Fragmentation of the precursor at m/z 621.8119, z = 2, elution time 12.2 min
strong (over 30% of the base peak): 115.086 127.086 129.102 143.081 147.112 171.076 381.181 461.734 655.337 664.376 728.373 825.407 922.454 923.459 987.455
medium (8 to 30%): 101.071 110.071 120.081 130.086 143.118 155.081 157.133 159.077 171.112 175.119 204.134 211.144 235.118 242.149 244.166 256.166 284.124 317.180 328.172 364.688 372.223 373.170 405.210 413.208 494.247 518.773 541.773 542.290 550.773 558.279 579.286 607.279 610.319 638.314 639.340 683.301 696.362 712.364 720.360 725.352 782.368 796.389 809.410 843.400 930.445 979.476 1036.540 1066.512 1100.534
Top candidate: AALGSDPHISM(ox)K
Chance of being right: 0.98
Molecular formula: C52H87N15O18S
Theoretical neutral mass: 1241.6074 Da
Intensity explained: 47%
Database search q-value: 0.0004
Measured neutral mass: 1241.609 Da
Residues whose order the peaks leave open: G4-S5, P7-I9, S10-M11
Fragment ions:
110.071 → imm H
115.086 → a2
129.102 → y1-H2O
130.086 → y1-NH3
143.081 → b2
147.112 → y1
242.149 → ALG internal
256.166 → b3
317.180 → y3-CH4SO
364.688 → y6^2+
373.170 → LGSD internal
381.181 → y3
518.773 → y10-CH4SO^2+
541.773 → y10-H2O^2+
550.773 → y10^2+
664.376 → y6-CH4SO
728.373 → y6
843.400 → y7
923.459 → y9-CH4SO
987.455 → y9
1036.540 → y10-CH4SO
1100.534 → y10

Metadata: The protease used was trypsin. The peptides were measured on Orbitrap Exploris 480.